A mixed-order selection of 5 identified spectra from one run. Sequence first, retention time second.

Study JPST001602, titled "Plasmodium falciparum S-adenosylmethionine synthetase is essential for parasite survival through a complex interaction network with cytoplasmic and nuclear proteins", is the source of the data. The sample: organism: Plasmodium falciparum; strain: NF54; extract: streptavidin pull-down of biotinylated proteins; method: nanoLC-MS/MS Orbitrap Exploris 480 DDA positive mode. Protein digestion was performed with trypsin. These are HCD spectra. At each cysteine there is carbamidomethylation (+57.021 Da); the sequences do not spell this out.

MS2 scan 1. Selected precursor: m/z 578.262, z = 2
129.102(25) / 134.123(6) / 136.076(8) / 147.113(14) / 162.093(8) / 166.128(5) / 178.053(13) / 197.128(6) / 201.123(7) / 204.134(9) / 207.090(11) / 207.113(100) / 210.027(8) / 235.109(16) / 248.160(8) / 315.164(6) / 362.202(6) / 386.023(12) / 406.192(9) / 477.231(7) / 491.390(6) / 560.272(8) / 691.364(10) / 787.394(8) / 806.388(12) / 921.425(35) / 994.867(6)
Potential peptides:
- SFDDLTDNTK, 0.99
Ions assigned: 129.102 y1-H2O, 147.113 y1, 207.113 a2, 235.109 b2, 248.160 y2, 362.202 y3, 477.231 y4, 560.272 y5-H2O, 691.364 y6, 806.388 y7, 921.425 y8
Retention time: 21.5 min

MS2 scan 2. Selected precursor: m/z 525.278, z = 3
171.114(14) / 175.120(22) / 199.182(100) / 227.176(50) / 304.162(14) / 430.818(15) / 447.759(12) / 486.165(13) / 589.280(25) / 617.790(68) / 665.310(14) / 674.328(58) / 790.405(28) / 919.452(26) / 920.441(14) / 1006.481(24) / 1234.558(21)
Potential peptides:
- ILIGGNSETEQKER, 0.99
Ions assigned: 171.114 int IG, 175.120 y1, 199.182 a2, 227.176 b2, 304.162 y2, 589.280 y10^2, 617.790 y11^2, 674.328 y12^2, 790.405 y6, 919.452 y7, 1006.481 y8, 1234.558 y11
Retention time: 18.7 min

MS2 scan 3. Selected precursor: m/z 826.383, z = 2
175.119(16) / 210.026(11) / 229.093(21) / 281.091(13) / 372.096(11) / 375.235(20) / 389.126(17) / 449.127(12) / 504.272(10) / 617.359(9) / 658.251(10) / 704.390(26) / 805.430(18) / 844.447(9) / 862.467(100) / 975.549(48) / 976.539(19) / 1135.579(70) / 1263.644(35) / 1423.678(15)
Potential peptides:
- NNCQCLGTSLESIR, 0.99
Ions assigned: 175.119 y1, 229.093 b2, 372.096 b3-NH3, 375.235 y3, 389.126 b3, 449.127 int CQC, 504.272 y4, 617.359 y5, 704.390 y6, 805.430 y7, 844.447 y8-H2O, 862.467 y8, 975.549 y9, 1135.579 y10, 1263.644 y11, 1423.678 y12
Retention time: 26.3 min

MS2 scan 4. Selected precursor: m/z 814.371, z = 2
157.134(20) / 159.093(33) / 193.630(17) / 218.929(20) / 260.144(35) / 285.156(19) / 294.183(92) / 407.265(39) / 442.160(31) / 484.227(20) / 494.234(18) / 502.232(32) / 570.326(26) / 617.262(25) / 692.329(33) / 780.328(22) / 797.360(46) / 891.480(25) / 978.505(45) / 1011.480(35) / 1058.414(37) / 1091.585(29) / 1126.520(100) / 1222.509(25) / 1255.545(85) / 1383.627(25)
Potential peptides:
- [Acetyl]-AMKEDYYDYLFK, 0.99
Ions assigned: 260.144 int MK, 294.183 y2, 407.265 y3, 442.160 int DYY, 484.227 b4-H2O, 502.232 b4, 570.326 y4, 617.262 b5, 692.329 y10^2, 780.328 b6, 1011.480 y7, 1058.414 b8, 1126.520 y8, 1255.545 y9, 1383.627 y10
Retention time: 35.9 min

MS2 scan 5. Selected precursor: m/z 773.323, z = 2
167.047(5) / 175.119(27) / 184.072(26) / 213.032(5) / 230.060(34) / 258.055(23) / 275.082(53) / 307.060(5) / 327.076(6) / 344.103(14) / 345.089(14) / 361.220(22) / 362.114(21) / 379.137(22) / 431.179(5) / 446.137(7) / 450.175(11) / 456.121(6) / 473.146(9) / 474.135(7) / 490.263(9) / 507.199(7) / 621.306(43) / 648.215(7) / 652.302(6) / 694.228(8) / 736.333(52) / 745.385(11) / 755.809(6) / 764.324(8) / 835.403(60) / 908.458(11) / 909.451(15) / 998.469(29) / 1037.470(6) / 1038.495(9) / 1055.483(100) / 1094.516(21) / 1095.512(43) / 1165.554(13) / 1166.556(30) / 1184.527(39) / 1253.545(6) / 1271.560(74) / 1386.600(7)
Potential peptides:
- CNSEGYVDMESVR, 0.99
Ions assigned: 175.119 y1, 258.055 b2-NH3, 275.082 b2, 344.103 b3-H2O, 345.089 b3-NH3, 361.220 y3, 362.114 b3, 473.146 b4-H2O, 474.135 b4-NH3, 490.263 y4, 621.306 y5, 736.333 y6, 764.324 precursor-H2O^2, 835.403 y7, 998.469 y8, 1037.470 y9-H2O, 1055.483 y9, 1184.527 y10, 1253.545 y11-H2O, 1271.560 y11
Retention time: 23.0 min